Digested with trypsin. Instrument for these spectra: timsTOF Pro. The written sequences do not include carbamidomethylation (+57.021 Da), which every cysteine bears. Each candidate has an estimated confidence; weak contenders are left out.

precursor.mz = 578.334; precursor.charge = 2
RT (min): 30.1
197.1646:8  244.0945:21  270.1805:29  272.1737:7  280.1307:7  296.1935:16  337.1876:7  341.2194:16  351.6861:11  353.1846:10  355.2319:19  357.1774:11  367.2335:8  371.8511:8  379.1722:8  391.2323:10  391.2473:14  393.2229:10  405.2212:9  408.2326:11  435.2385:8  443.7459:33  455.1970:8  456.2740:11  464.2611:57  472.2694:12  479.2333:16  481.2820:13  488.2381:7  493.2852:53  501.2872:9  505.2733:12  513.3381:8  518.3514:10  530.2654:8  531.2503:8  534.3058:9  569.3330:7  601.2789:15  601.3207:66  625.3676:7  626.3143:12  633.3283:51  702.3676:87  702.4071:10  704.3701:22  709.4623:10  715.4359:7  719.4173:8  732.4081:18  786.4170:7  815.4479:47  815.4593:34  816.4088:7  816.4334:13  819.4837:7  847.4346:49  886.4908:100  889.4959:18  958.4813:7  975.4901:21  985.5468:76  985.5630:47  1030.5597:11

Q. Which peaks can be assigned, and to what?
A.
393.2229,y3
464.2611,y4
601.3207,y5
702.3676,y6
351.6861,y6(2+)
815.4479,y7
408.2326,y7(2+)
886.4908,y8
443.7459,y8(2+)
985.5630,y9
493.2852,y9(2+)
270.1805,b3
341.2194,b4
435.2385,y8-17(2+)
534.3058,y10-17(2+)
569.3330,p-18(2+)

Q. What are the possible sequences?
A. AVVALTHAFAR - 99%

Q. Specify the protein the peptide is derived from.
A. Short chain dehydrogenase (CCNA_02422, A0A0H3CAL7), residues 123 to 133.